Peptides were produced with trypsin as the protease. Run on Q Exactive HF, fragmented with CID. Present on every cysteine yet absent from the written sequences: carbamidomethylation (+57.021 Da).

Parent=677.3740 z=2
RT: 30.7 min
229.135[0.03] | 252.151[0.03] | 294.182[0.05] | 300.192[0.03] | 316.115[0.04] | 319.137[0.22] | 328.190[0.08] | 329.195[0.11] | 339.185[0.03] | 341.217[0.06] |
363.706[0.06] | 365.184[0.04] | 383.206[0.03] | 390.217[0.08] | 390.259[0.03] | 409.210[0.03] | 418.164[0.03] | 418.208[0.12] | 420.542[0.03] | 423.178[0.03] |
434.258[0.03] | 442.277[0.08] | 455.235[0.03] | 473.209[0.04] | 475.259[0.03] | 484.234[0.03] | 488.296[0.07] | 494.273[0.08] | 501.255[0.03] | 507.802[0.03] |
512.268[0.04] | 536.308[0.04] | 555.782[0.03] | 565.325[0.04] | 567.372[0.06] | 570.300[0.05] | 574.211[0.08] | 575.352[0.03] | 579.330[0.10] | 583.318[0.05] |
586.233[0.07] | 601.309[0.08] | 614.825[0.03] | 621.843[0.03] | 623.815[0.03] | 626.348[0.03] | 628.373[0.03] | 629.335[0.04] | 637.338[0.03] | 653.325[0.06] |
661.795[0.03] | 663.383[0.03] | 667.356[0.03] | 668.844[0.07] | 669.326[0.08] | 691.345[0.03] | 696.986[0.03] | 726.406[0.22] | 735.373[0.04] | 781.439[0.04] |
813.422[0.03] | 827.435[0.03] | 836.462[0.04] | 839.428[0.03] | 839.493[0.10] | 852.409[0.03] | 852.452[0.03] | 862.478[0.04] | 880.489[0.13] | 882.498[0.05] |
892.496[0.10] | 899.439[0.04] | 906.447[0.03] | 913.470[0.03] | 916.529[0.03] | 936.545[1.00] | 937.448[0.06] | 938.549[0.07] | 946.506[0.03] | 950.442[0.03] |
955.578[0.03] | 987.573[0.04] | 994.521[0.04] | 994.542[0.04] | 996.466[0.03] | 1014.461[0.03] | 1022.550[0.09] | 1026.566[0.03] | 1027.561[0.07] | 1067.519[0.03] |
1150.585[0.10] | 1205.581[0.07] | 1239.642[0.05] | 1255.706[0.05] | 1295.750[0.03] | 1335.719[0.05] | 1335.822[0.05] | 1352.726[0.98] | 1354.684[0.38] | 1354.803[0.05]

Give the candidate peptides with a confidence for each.
FGNVPIFHIPGR
Certainty: confident

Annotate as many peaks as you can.
y3 at 329.195; y4 at 442.277; y5 at 579.330; y6 at 726.406; y6++ at 363.706; y7 at 839.493; y8 at 936.545; b3 at 319.137; b4 at 418.208; a4 at 390.217

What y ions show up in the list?
y3, y4, y5, y6, y7 and y8.